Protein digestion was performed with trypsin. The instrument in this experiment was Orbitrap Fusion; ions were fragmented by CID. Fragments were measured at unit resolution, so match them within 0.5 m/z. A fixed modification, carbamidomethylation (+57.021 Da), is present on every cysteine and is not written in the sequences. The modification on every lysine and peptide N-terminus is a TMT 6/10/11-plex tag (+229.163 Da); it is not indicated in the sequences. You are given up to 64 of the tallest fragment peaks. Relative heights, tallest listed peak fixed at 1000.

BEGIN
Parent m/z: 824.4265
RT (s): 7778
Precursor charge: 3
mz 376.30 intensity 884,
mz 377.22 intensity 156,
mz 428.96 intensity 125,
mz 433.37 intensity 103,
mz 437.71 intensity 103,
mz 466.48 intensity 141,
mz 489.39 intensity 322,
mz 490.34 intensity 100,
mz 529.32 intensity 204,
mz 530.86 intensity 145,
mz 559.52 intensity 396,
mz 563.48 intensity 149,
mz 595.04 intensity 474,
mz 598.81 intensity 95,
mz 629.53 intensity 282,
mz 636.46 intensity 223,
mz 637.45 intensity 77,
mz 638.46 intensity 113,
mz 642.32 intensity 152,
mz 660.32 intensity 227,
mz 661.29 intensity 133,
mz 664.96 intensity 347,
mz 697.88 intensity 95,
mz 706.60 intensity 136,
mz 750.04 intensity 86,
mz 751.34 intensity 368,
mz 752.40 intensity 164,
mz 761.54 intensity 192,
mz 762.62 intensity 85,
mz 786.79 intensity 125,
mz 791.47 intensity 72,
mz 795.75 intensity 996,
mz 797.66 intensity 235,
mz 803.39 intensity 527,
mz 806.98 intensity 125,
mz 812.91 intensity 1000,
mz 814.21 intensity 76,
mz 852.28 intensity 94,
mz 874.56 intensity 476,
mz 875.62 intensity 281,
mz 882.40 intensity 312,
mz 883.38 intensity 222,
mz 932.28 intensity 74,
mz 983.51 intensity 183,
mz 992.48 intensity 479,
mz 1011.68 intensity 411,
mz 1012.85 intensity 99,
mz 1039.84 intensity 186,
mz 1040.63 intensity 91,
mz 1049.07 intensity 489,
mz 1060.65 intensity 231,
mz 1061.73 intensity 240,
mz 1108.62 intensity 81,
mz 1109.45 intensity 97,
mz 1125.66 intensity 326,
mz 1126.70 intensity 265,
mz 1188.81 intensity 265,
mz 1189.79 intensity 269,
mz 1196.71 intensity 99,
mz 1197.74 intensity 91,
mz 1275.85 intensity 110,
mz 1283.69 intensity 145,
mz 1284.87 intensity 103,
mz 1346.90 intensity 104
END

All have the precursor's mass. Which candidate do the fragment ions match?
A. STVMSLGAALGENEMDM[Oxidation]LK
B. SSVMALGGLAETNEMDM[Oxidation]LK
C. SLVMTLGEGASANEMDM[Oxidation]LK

The answer is C, SLVMTLGEGASANEMDM[Oxidation]LK.

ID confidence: 99%
Ion assignments: 795.75 (b14++) | 376.30 (y1+) | 874.56 (b6+) | 595.04 (b10++) | 1011.68 (y6+) | 559.52 (b9++) | 751.34 (y4+) | 664.96 (b12-H2O++) | 1125.66 (y7+) | 489.39 (y2+) | 882.40 (y5+) | 629.53 (b11-H2O++) | 875.62 (b6+ M+1) | 1126.70 (y7+ M+1) | 1188.81 (b10+) | 1060.65 (b8+) | 660.32 (b4+) | 636.46 (y3+) | 883.38 (y5+ M+1) | 529.32 (b3+) | 761.54 (b5+) | 752.40 (y4+ M+1) | 377.22 (y1+ M+1) | 642.32 (y9++ or b4-H2O+) | 563.48 (y7++) | 1283.69 (y9+) | 706.60 (y11++) | 638.46 (b11++) | 1275.85 (b11+) | 1346.90 (b12+) | 1284.87 (y9+ M+1) | 490.34 (y2+ M+1) | 1012.85 (y6+ M+1) | 1196.71 (y8+) | 598.81 (y8++) | 1197.74 (y8+ M+1) | 762.62 (b5+ M+1) | 1108.62 (y7-NH3+) | 637.45 (y3+ M+1)